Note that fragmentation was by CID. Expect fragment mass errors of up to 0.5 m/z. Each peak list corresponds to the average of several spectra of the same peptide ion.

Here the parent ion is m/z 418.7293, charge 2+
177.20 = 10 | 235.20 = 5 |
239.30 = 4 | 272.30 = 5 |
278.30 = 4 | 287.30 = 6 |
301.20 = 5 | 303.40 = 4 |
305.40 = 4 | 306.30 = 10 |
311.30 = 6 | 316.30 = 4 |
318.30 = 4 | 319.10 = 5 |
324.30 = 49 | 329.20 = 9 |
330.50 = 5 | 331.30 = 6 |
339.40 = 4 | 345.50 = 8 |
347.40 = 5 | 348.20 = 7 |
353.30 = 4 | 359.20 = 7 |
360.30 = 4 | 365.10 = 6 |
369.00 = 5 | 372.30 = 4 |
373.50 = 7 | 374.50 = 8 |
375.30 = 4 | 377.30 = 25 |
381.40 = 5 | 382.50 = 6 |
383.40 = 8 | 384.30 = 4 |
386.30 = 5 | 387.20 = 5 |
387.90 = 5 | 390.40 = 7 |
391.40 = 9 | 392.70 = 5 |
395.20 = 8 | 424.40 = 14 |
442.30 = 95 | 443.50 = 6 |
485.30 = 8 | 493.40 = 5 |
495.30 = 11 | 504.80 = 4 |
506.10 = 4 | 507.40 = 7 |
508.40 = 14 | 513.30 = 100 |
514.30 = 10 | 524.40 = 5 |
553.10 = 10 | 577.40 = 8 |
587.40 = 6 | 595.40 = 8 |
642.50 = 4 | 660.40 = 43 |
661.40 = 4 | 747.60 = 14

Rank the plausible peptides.
AGLSLAFSA
Chance of being right: 0.99

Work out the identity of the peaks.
{"y2": 177.20, "y3": 324.30, "y4": 395.20, "y5": 508.40, "y6": 595.40, "b4": 329.20, "b5": 442.30, "b6": 513.30, "b7": 660.40, "b8": 747.60, "y3-H2O": 306.30, "y4-H2O": 377.30, "y6-H2O": 577.40, "b4-H2O": 311.30, "b5-H2O": 424.40, "b6-H2O": 495.30, "b7-H2O": 642.50, "b6 iso1": 514.30, "b7 iso1": 661.40}

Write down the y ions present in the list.
y2, y3, y4, y5 and y6.

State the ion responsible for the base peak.
Ion: b6. m/z: 513.30. Corresponds to the first 6 residues (AGLSLA), charge 1+.

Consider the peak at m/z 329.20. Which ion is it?
m/z 329.20, ion b4, the first 4 residues (AGLS), charge 1+.